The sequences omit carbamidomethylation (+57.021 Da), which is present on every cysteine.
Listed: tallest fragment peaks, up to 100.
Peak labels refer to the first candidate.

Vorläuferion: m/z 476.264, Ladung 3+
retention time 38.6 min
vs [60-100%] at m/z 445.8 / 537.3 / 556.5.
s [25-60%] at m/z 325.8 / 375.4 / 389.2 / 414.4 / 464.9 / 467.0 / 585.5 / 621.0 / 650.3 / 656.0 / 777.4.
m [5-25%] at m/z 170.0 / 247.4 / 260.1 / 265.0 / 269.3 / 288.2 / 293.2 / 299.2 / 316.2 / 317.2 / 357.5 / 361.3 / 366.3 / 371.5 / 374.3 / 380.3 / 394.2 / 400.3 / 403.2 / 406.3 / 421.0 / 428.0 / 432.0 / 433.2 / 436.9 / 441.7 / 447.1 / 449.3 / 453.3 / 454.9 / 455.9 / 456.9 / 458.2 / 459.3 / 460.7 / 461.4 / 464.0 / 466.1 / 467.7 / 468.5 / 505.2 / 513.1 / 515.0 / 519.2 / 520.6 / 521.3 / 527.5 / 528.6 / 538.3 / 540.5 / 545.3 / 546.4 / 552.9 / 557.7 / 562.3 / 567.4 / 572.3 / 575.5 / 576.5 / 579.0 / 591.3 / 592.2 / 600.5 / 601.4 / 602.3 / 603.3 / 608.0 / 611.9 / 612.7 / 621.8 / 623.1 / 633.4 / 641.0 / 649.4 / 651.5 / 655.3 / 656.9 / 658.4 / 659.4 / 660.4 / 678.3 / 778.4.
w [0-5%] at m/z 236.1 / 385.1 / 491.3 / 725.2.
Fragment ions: 537.3 y4, 445.8 b8++, 650.3 y5, 325.8 y5++, 777.4 b7, 389.2 b7++, 375.4 y6++, 655.3 b11++, 538.3 y4 13C, 591.3 b5 or b10++, 778.4 b7 13C, 651.5 y5 13C, 374.3 y3, 527.5 b9++, 678.3 b6, 269.3 y4++
Sequences that fit:
- FKEEGSVIYKQV	99%
Mods: none
Elemental formula: C66H103N15O20
Calculated mass: 1425.7504 Da
Share of listed intensity explained: 31%
Cleavages seen: 5 of 11
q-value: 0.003
Precursor neutral mass: 1425.770 Da

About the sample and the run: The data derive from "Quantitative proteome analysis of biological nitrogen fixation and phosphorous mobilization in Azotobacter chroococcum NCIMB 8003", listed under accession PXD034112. The sample: organism: Azotobacter chroococcum; strain: NCIMB 8003; material: cells. Proteins were proteolysed with trypsin. Instrument and fragmentation method: Orbitrap Fusion, CID. Fragments were measured at unit resolution, so match them within 0.5 m/z.